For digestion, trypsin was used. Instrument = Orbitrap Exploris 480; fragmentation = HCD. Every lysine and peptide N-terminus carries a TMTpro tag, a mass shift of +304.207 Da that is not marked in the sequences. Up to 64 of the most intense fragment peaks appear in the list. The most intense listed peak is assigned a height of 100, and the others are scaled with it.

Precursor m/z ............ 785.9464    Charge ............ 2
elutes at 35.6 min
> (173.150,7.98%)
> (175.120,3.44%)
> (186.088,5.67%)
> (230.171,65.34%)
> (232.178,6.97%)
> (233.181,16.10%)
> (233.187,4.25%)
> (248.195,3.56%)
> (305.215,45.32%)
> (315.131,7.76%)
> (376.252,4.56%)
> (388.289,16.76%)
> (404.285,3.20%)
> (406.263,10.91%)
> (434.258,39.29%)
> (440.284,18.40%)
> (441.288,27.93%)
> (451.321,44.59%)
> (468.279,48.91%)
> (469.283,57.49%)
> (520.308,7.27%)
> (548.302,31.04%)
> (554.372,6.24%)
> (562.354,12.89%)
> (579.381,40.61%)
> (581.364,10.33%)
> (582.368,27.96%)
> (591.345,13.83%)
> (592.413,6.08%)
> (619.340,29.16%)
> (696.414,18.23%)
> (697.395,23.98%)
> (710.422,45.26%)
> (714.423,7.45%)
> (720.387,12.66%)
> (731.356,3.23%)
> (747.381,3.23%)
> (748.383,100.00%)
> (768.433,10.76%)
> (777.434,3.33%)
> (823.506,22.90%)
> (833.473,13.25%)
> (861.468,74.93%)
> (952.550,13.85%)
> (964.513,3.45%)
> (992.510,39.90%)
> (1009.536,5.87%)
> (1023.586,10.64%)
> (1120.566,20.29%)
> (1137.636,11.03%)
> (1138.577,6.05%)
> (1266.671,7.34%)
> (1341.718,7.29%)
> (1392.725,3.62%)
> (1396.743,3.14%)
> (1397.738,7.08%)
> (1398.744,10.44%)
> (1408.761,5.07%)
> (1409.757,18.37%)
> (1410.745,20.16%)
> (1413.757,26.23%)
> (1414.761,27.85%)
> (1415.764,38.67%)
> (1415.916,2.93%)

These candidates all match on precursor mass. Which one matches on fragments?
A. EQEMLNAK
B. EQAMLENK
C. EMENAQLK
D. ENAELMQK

Selected: D, ENAELMQK. Looking at matched b and y ions, we get 4 for A, 4 for B, 4 for C and 14 for D.

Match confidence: high
Fragment annotation: {"internal NA": 186.088, "cleaved tag": 305.215, "internal NAE": 315.131, "a1+": 406.263, "b1+": 434.258, "y1+": 451.321, "a2+": 520.308, "b2+": 548.302, "y2-NH3+": 562.354, "y2+": 579.381, "a3+": 591.345, "b3+": 619.340, "y3+": 710.422, "a4+": 720.387, "b4-NH3+": 731.356, "b4+": 748.383, "precursor-NH3++": 777.434, "y4+": 823.506, "a5+": 833.473, "b5+": 861.468, "y5+": 952.550, "a6+": 964.513, "b6+": 992.510, "y6+": 1023.586, "b7+": 1120.566, "y7+": 1137.636}